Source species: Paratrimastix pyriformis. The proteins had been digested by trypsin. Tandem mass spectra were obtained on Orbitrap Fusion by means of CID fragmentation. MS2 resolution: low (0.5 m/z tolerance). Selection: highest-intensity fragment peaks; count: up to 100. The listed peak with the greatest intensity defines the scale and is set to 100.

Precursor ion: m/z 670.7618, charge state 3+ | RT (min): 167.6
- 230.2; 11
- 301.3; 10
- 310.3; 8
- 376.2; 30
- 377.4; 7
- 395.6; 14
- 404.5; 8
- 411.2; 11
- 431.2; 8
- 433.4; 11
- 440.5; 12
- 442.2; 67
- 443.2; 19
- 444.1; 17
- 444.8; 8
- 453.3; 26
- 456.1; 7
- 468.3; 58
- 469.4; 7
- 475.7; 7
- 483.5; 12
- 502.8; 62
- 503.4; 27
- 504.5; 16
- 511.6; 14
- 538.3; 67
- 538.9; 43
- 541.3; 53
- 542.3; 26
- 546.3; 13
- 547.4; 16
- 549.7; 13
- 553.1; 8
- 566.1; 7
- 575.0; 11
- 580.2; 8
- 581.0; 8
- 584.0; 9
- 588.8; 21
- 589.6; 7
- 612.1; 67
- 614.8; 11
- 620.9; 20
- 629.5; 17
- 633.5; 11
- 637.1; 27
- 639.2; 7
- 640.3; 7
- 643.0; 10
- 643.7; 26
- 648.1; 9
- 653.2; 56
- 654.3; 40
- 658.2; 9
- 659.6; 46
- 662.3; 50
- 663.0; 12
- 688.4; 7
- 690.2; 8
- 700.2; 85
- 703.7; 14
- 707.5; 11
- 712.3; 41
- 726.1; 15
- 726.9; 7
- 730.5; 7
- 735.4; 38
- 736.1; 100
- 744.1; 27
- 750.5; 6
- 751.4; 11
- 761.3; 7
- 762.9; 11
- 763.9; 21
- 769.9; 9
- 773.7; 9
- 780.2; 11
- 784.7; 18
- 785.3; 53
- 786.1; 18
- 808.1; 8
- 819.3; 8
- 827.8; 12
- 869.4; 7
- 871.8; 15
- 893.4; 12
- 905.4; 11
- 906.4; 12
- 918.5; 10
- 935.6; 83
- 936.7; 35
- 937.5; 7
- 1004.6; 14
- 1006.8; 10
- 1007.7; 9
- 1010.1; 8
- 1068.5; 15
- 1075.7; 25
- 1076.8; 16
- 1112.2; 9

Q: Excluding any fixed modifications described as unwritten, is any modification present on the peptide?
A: Yes, report a TMT 6/10/11-plex tag on the N-terminus.

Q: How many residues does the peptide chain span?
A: Length: 18 residues.

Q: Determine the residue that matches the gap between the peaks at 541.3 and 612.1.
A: The spacing of 70.8 matches alanine (A), whose residue mass is 71.0.

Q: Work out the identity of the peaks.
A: b1 = 301.3, y4 = 442.2, y4+i = 443.2, y9(2+) = 468.3, b9(2+) = 538.3, y5 = 541.3, y6 = 612.1, y13(2+) = 653.2, b12(2+) = 700.2, b13(2+) = 735.4, y15(2+) = 750.5, b14(2+) = 785.3, b7 = 905.4, b17(2+) or y9-NH3 = 918.5, y9 = 935.6, y9+i = 936.7, b8 = 1004.6, b9 = 1075.7, b9+i = 1076.8

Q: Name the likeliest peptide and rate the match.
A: (tmt)-APLPPSLVAPLLAVPGLR (0.99)